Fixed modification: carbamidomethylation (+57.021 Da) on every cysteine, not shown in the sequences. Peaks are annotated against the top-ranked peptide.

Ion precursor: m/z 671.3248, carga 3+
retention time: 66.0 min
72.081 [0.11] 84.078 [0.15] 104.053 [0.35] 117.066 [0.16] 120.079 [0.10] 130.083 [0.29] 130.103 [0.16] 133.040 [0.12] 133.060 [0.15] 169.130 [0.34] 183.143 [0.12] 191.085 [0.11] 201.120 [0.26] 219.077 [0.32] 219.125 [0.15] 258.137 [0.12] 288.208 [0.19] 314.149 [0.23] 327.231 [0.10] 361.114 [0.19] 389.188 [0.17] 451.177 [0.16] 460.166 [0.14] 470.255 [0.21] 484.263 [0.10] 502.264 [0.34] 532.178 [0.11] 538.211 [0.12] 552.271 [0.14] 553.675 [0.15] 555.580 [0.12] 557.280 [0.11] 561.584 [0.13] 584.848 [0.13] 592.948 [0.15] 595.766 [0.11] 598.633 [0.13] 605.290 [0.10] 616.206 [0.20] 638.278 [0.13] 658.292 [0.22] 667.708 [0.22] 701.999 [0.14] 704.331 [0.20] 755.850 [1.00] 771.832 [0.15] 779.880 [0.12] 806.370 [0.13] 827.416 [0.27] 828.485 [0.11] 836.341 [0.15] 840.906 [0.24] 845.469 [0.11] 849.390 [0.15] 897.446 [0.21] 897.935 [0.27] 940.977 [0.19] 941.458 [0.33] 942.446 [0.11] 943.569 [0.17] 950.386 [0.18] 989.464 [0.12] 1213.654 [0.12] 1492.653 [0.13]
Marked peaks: -
Putative peptide: unknown
Neutral mass: 2010.953 Da

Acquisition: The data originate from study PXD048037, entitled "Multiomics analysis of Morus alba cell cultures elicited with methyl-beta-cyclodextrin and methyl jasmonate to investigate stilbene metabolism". The biological source of the sample is Morus alba. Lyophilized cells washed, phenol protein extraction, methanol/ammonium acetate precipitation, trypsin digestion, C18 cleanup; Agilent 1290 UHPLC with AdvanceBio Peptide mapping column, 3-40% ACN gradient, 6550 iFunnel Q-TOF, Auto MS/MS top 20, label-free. Conditions of this sample: material: suspension culture cells; extract: total protein, phenol extraction, tryptic digest; time: 72 h. Enzyme: trypsin. Setup: 6550 iFunnel Q-TOF LC/MS, CID.